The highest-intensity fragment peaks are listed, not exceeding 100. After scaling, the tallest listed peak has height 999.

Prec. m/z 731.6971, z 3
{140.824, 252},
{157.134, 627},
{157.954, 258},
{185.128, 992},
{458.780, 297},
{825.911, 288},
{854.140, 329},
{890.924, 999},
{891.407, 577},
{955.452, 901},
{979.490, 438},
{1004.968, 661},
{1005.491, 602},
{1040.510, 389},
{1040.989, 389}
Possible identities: {"IAVEMEEEGLITKEEAVM[Oxidation]R": "90%"}
Modifications: oxidation on M18 | Formula: C92H157N23O34S2 | Monoisotopic mass: 2192.0705 Da | Precursor error: -0.5 ppm | Intensity explained: 63% | Cleavages seen: 5 of 18 | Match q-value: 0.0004 | Source protein: Pyruvate, phosphate dikinase (CPZ25_001755, A0A4V1GLK3) | Residues: 348-366 | Observed mass: 2192.069 Da
Peak identities: a2 at 157.134; b2 at 185.128; y15++ at 890.924; y16++ at 955.452; y8 at 979.490; y17++ at 1004.968; y18++ at 1040.510

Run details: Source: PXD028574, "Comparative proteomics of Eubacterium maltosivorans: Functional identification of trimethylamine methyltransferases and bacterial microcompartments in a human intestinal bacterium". The sample derives from Eubacterium maltosivorans. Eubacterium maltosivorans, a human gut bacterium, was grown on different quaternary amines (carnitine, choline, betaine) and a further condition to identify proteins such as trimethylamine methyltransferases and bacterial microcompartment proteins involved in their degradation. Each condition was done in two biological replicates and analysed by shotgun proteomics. Recorded for this sample: material: cells; medium: basal medium with 2.5 g/L peptone and 2.5 g/L yeast extract; treatment: betaine; dose: 20 mM; time: late exponential phase. Protease for the digest: trypsin. The measurements used Orbitrap Exploris 480 as the mass spectrometer and HCD for fragmentation.